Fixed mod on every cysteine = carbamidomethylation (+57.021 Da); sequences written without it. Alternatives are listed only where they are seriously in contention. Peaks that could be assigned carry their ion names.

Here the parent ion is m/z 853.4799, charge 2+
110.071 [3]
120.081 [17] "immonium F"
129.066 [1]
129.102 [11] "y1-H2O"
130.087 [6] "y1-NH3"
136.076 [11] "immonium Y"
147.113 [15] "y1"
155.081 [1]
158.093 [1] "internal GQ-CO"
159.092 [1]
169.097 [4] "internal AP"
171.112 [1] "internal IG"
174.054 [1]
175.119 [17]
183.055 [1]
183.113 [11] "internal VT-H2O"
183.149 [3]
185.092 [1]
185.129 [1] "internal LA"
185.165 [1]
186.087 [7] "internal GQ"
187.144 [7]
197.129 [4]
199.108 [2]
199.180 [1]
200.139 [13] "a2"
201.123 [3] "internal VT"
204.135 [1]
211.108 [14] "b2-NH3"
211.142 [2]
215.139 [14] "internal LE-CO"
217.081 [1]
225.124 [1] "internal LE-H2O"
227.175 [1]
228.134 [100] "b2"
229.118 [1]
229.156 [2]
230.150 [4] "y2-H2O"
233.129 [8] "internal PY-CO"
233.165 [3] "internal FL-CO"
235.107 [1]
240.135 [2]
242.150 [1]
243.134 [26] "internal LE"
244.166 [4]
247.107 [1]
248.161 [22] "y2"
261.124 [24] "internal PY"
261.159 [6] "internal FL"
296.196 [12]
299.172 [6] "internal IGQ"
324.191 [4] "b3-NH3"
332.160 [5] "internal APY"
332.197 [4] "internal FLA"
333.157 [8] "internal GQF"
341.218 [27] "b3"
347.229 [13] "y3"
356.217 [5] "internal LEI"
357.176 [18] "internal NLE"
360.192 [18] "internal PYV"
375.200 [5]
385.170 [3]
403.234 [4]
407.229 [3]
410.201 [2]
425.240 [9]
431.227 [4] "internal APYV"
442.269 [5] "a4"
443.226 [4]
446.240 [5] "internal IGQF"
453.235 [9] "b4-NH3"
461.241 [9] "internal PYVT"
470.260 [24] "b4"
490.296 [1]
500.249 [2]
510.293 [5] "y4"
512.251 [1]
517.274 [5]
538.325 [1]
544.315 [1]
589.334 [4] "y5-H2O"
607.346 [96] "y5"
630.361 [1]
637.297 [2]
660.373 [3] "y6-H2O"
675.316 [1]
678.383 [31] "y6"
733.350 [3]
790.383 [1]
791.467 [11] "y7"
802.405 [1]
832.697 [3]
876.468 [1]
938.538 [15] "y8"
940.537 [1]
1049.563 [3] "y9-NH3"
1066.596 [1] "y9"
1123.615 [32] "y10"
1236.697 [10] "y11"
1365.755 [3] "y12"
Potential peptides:
* LNLEIGQFLAPYVTK (confident)
PTMs: none | Molecular formula: C81H128N18O22 | Error: +0.1 ppm | Explained intensity: 84% | Protein match: Nucleolar protein 10 isoform X10 (LOC118273387, A0A9R0DMC6) | Protein's organism: Spodoptera frugiperda | Residues the ladder does not order: L1-N2

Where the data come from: The study covers Spodoptera frugiperda and Trichoplusia ni. Conditions of this sample: strain: Sf21; material: cells; extract: tryptic peptides, high pH reversed-phase prefractionated; method: MaxQuant Andromeda peak list, HCD FTMS. Proteolysis was carried out with trypsin. The peak lists were processed by MaxQuant, which moves fragments of known charge to their 1+ m/z.